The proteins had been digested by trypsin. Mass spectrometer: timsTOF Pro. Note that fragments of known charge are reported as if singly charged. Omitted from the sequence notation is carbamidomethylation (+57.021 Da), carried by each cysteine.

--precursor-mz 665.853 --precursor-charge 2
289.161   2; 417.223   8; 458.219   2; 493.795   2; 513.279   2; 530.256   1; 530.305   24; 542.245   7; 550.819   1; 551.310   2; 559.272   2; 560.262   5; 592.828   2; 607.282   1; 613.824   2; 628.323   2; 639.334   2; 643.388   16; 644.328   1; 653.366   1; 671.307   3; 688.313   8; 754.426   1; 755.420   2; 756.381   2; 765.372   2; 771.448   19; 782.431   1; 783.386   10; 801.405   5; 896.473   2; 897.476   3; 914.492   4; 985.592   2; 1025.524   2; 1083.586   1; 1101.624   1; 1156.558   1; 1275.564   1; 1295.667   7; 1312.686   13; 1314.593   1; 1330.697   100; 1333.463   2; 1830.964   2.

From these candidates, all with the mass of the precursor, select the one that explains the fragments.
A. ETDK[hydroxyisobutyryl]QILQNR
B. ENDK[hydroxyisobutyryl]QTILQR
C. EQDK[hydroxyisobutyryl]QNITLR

(A)
How many b and y ions does each candidate match? 10 for A, 1 for B and 0 for C.

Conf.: probable
Annotated peaks:
1330.697  p
530.305  y_4
771.448  y_6
643.388  y_5
783.386  b_6-18
688.313  b_5
417.223  y_3
542.245  b_4-18
801.405  b_6
560.262  b_4
914.492  b_7
985.592  y_7
559.272  internal TDK[hydroxyisobutyryl]Q
289.161  y_2
896.473  b_7-18
592.828  y_9-17(2+)
1025.524  b_8-17
513.279  y_4-17
754.426  y_6-17
1083.586  y_8-17